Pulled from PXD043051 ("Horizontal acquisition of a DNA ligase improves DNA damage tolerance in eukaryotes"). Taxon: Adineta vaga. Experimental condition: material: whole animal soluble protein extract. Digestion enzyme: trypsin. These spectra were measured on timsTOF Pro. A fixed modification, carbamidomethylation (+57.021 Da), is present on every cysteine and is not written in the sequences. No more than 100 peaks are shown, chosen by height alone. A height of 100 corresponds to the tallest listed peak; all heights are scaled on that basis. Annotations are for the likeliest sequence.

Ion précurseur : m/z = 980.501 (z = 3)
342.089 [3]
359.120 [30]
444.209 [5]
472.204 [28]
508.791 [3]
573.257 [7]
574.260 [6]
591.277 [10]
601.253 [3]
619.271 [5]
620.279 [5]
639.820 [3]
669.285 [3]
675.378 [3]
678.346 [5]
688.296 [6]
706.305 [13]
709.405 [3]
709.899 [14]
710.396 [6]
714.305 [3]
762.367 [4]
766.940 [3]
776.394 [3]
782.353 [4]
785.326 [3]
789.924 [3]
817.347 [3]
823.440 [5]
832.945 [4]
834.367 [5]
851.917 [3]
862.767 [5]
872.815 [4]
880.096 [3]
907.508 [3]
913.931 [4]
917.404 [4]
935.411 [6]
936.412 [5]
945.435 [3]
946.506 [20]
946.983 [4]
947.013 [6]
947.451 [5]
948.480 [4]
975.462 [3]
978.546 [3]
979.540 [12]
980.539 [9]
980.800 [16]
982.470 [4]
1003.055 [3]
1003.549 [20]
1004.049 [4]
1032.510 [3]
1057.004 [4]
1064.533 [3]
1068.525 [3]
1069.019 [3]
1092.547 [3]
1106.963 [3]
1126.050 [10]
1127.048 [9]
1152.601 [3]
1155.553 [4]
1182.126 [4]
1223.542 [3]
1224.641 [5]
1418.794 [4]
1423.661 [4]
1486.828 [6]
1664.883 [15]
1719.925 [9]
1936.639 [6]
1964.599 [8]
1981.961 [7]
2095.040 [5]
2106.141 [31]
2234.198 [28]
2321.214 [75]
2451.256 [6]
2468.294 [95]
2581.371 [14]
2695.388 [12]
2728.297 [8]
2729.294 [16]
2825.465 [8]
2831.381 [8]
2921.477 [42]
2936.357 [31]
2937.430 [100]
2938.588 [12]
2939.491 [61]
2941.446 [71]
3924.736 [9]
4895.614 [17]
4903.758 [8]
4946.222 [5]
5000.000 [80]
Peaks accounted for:
342.089  b3-NH3
359.120  b3
444.209  a4
472.204  b4
591.277  a5
619.271  b5
675.378  y11 2+
688.296  b6-H2O
706.305  b6
817.347  b7-NH3
832.945  y14 2+
834.367  b7
917.404  b8-H2O
935.411  b8
936.412  b8 M+1
946.506  y16 2+
947.013  y16 2+ M+1
1003.055  y17 2+
1152.601  y20-NH3 2+
1664.883  y14
2106.141  y18
2234.198  y19
2321.214  y20
2451.256  y21-NH3
2468.294  y21
2581.371  y22
2939.491  parent
Ranked matches: {"DQDIFSQTINLSDLFRPDTFLNALR": "90%"}
Mods: none | Chemical formula: C131H203N35O42 | Share of listed intensity explained: 40% | Backbone bonds with an ion: 9 of 24 | Observed mass: 2938.481 Da | Stretches of unproven order: D1-D3, N10-L11, S12-L14, F15-R25